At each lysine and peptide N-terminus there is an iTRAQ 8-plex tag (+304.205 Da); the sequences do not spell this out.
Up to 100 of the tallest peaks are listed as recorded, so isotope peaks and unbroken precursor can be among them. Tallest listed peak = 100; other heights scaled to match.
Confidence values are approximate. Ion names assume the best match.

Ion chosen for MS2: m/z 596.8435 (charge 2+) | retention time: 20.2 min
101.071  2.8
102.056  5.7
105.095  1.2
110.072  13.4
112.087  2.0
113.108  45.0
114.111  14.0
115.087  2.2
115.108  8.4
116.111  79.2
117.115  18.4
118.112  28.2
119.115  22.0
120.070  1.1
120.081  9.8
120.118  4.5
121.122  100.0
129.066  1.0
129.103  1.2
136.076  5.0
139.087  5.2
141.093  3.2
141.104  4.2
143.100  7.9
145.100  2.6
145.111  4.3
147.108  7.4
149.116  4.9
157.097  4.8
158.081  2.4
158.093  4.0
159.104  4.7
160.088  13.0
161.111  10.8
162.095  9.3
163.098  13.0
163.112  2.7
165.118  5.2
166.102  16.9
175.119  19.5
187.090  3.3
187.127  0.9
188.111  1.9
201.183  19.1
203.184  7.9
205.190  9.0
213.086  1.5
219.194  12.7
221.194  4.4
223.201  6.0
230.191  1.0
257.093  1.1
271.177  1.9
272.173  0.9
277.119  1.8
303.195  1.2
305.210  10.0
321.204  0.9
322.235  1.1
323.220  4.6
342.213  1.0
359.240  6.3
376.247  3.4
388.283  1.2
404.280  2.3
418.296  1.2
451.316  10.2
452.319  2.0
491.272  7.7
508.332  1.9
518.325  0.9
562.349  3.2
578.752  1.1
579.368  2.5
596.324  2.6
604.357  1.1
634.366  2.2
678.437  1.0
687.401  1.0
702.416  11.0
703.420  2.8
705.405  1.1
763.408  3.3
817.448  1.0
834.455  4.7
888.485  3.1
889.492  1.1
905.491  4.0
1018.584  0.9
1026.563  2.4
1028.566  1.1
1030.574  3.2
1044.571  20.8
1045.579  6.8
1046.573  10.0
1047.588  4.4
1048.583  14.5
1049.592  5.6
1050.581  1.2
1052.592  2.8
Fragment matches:
- 175.119: y1
- 359.240: y3
- 702.416: y6
- 817.448: y7
- 376.247: b1
- 491.272: b2
- 604.357: b3
- 705.405: b4
- 834.455: b5
- 905.491: b6
- 1018.584: b7
- 158.093: y1-NH3
- 271.177: y2-NH3
- 342.213: y3-NH3
- 687.401: b4-H2O
- 102.056: imm(E)
- 112.087: imm(R-NH3)
- 305.210: whole tag
- 113.108: reporter
- 114.111: reporter
- 115.108: reporter
- 116.111: reporter
- 117.115: reporter
- 118.112: reporter
- 119.115: reporter
- 120.118: reporter
- 121.122: reporter
- 703.420: y6 13C
ID: ADITEALR (0.99)
Elemental formula: C44[13C]7H89N14[15N]O17 | Calculated monoisotopic mass: 1191.6766 Da | Precursor error: -3.5 ppm | Matched intensity: 54% | Bond coverage: 7 of 7 | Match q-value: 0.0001 | Protein: Neurofilament medium chain a (A0A3Q1HS12) | Protein positions: 257-264 | Order not shown by the fragments: none

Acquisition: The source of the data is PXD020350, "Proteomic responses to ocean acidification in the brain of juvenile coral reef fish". Species of origin: Acanthochromis polyacanthus. Sample conditions: material: whole brain; time: juvenile, 5 weeks old; extract: protein, tryptic peptides, SCX fractionated; mixed channels: control and elevated CO2 (short-term, long-term, inter-generational) for sensitive and tolerant parental phenotypes. Cleavage enzyme: trypsin. Instrument used: Q Exactive HF.